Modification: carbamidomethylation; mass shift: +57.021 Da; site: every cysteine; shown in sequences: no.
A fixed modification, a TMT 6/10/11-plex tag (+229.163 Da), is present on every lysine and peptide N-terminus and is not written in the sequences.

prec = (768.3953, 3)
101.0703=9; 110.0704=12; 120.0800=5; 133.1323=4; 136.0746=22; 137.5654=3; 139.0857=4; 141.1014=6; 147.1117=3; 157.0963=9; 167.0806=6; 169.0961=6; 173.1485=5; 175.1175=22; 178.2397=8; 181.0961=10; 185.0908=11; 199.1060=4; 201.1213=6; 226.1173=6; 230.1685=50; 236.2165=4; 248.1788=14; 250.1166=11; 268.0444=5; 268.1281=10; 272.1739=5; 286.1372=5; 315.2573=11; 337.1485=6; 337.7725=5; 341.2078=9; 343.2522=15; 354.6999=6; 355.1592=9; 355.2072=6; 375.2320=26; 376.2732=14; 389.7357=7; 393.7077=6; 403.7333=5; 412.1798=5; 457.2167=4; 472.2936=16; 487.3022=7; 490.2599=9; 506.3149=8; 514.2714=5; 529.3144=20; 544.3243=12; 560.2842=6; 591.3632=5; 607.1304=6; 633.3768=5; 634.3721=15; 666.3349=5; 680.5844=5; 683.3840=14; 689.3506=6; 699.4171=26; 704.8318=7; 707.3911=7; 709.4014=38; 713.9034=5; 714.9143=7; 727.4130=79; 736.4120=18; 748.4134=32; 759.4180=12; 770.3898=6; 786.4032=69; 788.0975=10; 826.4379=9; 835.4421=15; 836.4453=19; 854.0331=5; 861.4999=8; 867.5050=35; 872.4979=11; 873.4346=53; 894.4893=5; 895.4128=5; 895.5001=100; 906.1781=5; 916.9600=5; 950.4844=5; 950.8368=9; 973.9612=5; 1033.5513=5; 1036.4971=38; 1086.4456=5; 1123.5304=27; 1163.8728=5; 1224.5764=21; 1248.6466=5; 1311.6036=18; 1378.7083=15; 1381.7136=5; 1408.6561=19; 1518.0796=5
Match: LEGPTPAPSTSYSPQADSLR
Confidence in the match: firm
Other candidates: none
Modifications: only the fixed ones
Formula: C97[13C]4H160N25[15N]O35
Calculated monoisotopic mass: 2302.1644 Da
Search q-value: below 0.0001
Source protein: Tight junction protein 1 (TJP1, A0ABI7WLL3)
Residues: 1182-1201
Residues whose order the peaks leave open: P4-T5, P6-A7, Q15-A16, S18-L19
Ions assigned: 175.1175 y1, 375.2320 y3, 490.2599 y4, 689.3506 y6, 786.4032 y7, 393.7077 y7^2+, 873.4346 y8, 1036.4971 y9, 1123.5304 y10, 1224.5764 y11, 1311.6036 y12, 1408.6561 y13, 704.8318 y13^2+, 343.2522 b1, 472.2936 b2, 529.3144 b3, 727.4130 b5, 895.5001 b7, 709.4014 b5-H2O, 315.2573 a1, 699.4171 a5, 867.5050 a7, 141.1014 internal PA-CO, 157.0963 internal PS-CO, 167.0806 internal PS-H2O, 169.0961 internal PA, 181.0961 internal PT-H2O, 185.0908 internal PS, 199.1060 internal PT, 201.1213 internal SL, 226.1173 internal PQ, 268.1281 internal PST-H2O, 286.1372 internal PST, 412.1798 internal PQAD, 101.0703 imm(Q), 136.0746 imm(Y), 230.1685 cleaved tag

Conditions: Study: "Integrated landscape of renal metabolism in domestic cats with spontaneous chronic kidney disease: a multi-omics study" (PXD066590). Species of origin: Felis catus. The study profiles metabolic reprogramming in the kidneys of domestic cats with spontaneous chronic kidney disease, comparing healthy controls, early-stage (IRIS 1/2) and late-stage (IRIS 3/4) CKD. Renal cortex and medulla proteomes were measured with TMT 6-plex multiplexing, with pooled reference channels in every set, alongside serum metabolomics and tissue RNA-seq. The digest was prepared with trypsin. Data acquired on Orbitrap Fusion Lumos.